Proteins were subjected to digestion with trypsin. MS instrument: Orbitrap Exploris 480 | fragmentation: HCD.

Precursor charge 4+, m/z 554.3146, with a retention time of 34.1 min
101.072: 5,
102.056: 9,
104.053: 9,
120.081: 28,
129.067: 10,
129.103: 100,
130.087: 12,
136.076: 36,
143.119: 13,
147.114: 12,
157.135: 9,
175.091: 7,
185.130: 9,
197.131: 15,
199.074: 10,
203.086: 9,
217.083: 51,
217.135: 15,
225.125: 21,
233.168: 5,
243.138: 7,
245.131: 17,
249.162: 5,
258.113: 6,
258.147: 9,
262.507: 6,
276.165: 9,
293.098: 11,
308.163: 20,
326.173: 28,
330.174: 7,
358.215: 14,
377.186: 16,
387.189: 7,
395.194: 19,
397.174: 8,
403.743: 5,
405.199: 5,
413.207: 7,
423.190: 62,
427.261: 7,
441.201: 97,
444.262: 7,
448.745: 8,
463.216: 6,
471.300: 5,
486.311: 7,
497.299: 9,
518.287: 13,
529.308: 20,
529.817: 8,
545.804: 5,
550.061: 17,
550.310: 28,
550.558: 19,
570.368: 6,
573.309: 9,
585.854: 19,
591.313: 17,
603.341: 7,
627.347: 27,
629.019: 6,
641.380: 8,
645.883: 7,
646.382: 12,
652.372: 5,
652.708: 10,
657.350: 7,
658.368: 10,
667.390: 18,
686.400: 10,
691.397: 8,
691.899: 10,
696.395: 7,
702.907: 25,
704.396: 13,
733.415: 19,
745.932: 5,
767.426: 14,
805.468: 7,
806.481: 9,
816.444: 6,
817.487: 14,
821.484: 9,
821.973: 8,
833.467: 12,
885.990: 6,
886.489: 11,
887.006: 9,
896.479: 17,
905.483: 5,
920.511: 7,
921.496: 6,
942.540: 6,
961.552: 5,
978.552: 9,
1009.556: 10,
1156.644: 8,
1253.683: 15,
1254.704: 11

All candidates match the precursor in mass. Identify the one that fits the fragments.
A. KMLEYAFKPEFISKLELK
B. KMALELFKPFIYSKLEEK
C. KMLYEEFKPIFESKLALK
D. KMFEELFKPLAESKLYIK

B, that is, KMALELFKPFIYSKLEEK. The b and y ions that match come to 4 for A, 22 for B, 3 for C and 4 for D.

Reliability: 99%
What each peak is:
m/z 102.056: imm(E)
m/z 104.053: imm(M)
m/z 120.081: imm(F)
m/z 129.103: y1-H2O
m/z 130.087: y1-NH3
m/z 136.076: imm(Y)
m/z 147.114: y1
m/z 258.147: y2-H2O
m/z 358.215: PFI internal
m/z 387.189: y3-H2O
m/z 405.199: y3
m/z 427.261: ALEL internal
m/z 444.262: b4
m/z 448.745: y7^2
m/z 486.311: LFKP internal
m/z 518.287: y4
m/z 529.817: b9^2
m/z 550.061: prec-NH3^4
m/z 550.310: prec-NH3^4 isotope
m/z 550.558: prec-NH3^4 2nd isotope
m/z 573.309: b5
m/z 603.341: b10^2
m/z 627.347: y10^2
m/z 646.382: y5
m/z 652.372: y16^3
m/z 652.708: y16^3 isotope
m/z 686.400: b6
m/z 691.397: y11^2
m/z 691.899: y11^2 isotope
m/z 733.415: y6
m/z 805.468: a7
m/z 816.444: b7-NH3
m/z 821.484: y13^2
m/z 833.467: b7
m/z 885.990: y14^2
m/z 886.489: y14^2 isotope
m/z 896.479: y7
m/z 942.540: y15^2
m/z 961.552: b8
m/z 1009.556: y8
m/z 1156.644: y9
m/z 1253.683: y10